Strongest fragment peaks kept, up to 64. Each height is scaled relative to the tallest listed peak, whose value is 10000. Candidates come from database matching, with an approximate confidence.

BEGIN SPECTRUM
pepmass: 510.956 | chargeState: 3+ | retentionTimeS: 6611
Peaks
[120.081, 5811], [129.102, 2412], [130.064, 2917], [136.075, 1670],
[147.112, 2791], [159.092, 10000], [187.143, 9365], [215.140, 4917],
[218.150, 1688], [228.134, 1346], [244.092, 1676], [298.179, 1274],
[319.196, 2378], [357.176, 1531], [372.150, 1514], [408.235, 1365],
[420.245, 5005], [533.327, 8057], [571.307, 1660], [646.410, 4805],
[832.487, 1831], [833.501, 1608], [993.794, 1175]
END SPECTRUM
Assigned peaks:
* 129.102 = y1-H2O
* 147.112 = y1
* 159.092 = W immonium
* 187.143 = a2
* 215.140 = b2
* 218.150 = y2
* 228.134 = IN internal
* 244.092 = NE internal
* 319.196 = y3
* 357.176 = INE internal
* 372.150 = NEQ internal
* 408.235 = y7-NH3++
* 420.245 = y4
* 533.327 = y5
* 571.307 = b5
* 646.410 = y6
* 832.487 = y7
Candidate: TLINEQWLLTTAK
Posterior probability: 0.99
Modifications: none; Formula: C70H115N17O21; Calculated monoisotopic mass: 1529.8453 Da; Explained intensity: 81%; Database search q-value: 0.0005; Neutral mass: 1529.846 Da; Specificity: one end was not made by the enzyme

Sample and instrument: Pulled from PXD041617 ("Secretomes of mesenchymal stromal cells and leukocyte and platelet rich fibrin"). Material from Homo sapiens was analysed. Sample conditions: material: L-PRF conditioned medium; extract: conditioned medium, 3 kDa ultrafiltration. Digestion protease: trypsin. For these measurements the instrument was LTQ Orbitrap Elite and fragmentation was done by HCD.